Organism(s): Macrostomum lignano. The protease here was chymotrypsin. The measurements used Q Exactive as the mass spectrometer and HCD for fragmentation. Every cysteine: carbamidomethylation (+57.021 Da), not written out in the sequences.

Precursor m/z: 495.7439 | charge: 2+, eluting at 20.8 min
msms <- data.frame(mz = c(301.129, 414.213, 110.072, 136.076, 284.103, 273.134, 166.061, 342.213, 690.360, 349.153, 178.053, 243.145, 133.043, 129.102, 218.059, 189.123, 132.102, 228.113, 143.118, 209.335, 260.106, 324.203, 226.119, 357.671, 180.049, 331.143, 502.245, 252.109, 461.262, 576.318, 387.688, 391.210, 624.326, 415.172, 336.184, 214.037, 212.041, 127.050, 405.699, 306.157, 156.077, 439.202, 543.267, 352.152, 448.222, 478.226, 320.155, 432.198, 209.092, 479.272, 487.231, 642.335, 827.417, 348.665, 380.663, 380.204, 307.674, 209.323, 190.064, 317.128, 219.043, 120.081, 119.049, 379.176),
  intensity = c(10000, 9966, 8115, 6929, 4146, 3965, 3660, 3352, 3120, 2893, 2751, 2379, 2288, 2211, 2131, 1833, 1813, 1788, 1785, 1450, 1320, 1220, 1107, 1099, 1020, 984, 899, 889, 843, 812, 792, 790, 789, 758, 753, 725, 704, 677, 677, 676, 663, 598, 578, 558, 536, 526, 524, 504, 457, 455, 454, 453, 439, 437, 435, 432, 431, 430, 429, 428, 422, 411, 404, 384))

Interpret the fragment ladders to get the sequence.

The precursor's neutral mass is 989.473 Da, given m/z 495.7439 and charge 2+.

y series, C-terminal residue first, counted from water plus a proton (19.018):
y1 132.102: +113.084 = L/I
y2 189.123: +57.021 = G
y3 349.153: +160.030 = C(+57.02)
y4 448.222: +99.069 = V
y5 576.318: +128.096 = K
y6 690.360: +114.042 = N
y7 827.417: +137.057 = H
End of the y ladder to MH+: 163.06 = Y

b ions read from the N-terminal end; the starting point is a proton (1.007):
b2 301.129: +300.122 = possibly H + Y, or N + W
b3 415.172: +114.043 = N
b4 543.267: +128.095 = K
b5 642.335: +99.068 = V
Mass difference, last b ion to MH+ minus H2O: 330.13 = a gap, left open

With a calculated mass of 989.475 Da, YHNKVCGL is the matched peptide. Telling L from I takes more than these masses.

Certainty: confident, 99%
Peak assignments: {"immonium H": 110.072, "y1": 132.102, "immonium C(cam)": 133.043, "immonium Y": 136.076, "y2": 189.123, "internal CG-28": 190.064, "internal CG": 218.059, "internal NK": 243.145, "internal HN": 252.109, "internal VC": 260.106, "a2": 273.134, "b2": 301.129, "internal VCG": 317.128, "y3-18": 331.143, "internal NKV": 342.213, "y3": 349.153, "internal HNK": 380.204, "y7-17^2": 405.699, "y7^2": 414.213, "b3": 415.172, "y4": 448.222, "internal HNKV": 479.272, "precursor-17^2": 487.231, "internal NKVC": 502.245, "b4": 543.267, "y5": 576.318, "b5-18": 624.326, "b5": 642.335, "y6": 690.360, "y7": 827.417}